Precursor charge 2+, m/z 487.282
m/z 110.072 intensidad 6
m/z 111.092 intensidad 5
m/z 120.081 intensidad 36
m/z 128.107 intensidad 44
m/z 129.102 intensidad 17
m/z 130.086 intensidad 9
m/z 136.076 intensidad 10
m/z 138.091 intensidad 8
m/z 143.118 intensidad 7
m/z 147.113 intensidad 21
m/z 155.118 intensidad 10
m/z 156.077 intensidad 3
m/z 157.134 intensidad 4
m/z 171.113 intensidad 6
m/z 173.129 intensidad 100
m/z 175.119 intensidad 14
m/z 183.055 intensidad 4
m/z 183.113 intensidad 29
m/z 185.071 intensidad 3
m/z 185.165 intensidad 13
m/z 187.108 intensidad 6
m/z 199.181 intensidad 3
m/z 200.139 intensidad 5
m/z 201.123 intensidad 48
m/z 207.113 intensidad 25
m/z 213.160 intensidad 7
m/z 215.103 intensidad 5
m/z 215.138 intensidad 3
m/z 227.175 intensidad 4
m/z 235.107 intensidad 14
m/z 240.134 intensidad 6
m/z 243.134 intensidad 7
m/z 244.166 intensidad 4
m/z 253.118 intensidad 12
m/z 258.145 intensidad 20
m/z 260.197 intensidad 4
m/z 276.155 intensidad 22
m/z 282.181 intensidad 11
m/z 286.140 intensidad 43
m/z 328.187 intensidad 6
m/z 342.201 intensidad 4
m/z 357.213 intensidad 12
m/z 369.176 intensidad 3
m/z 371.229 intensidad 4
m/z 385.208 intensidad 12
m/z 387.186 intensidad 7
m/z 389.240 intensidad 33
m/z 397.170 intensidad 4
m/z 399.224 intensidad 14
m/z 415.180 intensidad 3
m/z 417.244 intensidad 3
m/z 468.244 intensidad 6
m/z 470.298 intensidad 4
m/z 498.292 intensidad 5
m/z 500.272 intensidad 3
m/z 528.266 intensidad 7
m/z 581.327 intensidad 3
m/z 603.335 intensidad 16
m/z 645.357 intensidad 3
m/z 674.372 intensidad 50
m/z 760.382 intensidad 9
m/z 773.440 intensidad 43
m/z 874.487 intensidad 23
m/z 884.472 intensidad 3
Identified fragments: y1 at 147.113, y2 at 276.155, y3 at 389.240, y5 at 603.335, y6 at 674.372, y7 at 773.440, y8 at 874.487, b2 at 201.123, b4 at 371.229, y1-H2O at 129.102, y1-NH3 at 130.086, y2-H2O at 258.145, y4-H2O at 470.298, b2-H2O at 183.113, b3-H2O at 282.181, b5-H2O at 468.244, a2 at 173.129, int(VA-CO) at 143.118, int(VA) at 171.113, int(VL-CO) at 185.165, int(DV-CO) at 187.108, int(VL) at 213.160, int(DV) at 215.103, int(LE-CO) at 215.138, int(LE) at 243.134, int(VAD) at 286.140, int(DVL) at 328.187, int(VLE) at 342.201, int(VADV) at 385.208, int(TVAD) at 387.186, int(ADVL) at 399.224
Candidate: VTVADVLEK 0.99
Modified residues: none | Matched intensity: 68% | Bond coverage: 7 of 8 | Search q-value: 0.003 | Neutral mass: 972.549 Da | Stretches of unproven order: D5-V6

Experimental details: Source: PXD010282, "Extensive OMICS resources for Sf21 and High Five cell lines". The study's record names Spodoptera frugiperda and Trichoplusia ni. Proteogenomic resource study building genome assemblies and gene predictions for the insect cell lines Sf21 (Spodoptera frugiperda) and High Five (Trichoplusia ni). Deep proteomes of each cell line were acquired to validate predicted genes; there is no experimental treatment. The sample: strain: Sf21; material: cells; extract: tryptic peptides, high pH reversed-phase prefractionated; method: MaxQuant Andromeda peak list, HCD FTMS. Protease: trypsin. Note that fragments of known charge are reported as if singly charged.